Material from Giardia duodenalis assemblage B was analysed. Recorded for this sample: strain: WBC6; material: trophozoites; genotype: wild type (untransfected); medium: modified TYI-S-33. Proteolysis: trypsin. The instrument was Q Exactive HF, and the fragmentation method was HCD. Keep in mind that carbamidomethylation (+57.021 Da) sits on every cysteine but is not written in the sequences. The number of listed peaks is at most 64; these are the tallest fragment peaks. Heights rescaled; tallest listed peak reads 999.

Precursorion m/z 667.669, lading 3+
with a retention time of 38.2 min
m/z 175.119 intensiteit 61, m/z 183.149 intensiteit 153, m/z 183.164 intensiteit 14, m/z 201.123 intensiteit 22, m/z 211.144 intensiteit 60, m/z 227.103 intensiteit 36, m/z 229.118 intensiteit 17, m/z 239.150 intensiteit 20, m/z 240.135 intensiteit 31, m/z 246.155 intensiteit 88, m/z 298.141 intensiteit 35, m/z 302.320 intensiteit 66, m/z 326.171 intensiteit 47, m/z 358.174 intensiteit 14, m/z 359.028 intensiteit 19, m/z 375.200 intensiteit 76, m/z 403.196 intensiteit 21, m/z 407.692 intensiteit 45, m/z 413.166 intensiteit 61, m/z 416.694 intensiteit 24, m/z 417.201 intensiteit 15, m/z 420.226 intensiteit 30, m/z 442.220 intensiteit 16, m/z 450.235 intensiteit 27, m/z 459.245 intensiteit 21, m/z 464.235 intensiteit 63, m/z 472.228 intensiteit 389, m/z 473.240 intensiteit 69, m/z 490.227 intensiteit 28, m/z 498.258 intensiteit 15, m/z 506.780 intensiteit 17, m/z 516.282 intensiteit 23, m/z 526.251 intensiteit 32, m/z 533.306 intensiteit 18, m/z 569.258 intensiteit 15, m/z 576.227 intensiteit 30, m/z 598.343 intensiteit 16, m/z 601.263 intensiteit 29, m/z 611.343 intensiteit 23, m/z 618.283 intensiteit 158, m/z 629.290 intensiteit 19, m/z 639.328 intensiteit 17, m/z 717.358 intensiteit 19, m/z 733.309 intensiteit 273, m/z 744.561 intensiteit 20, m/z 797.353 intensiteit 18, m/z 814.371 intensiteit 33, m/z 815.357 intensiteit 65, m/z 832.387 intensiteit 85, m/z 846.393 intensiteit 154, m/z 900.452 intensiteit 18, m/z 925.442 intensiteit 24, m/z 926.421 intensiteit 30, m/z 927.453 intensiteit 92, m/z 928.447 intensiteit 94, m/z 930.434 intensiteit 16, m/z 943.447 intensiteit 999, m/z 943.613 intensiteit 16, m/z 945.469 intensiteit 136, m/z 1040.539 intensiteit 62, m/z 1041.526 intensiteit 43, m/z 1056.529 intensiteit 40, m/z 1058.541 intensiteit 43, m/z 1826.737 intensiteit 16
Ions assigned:
175.119	y1
183.149	int(LP-CO)
201.123	int(DL-CO)
211.144	int(LP)
227.103	int(PE)
229.118	int(DL)
239.150	b2-H2O
240.135	b2-NH3
246.155	y2
298.141	int(PEA)
326.171	int(PLD)
358.174	y3-NH3
375.200	y3
403.196	b3-NH3
407.692	b7-H2O++
413.166	int(PEAD)
416.694	b7++
420.226	b3
464.235	b8-H2O++
472.228	y8++
473.240	b8++
490.227	y4
526.251	int(PEADL)
569.258	int(PLDQD)
601.263	y5-NH3
618.283	y5
629.290	b5-NH3
717.358	b6
733.309	y6
814.371	b7-H2O
815.357	b7-NH3
832.387	b7
846.393	y7
925.442	y8-H2O
926.421	y8-NH3
927.453	b8-H2O
928.447	b8-NH3
943.447	y8
945.469	b8
1040.539	b9-H2O
1041.526	b9-NH3
1056.529	y9
1058.541	b9
Leading candidate: QKYPEADLLPLDQDEAR
Certainty: secure, 99%
Competing matches: none close
PTMs: none
Chemical formula: C87H137N23O31
Calculated mass: 1999.9851 Da
Bonds covered: 12 of 16
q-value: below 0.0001
Order not shown by the fragments: Q1-Y3, P4-A6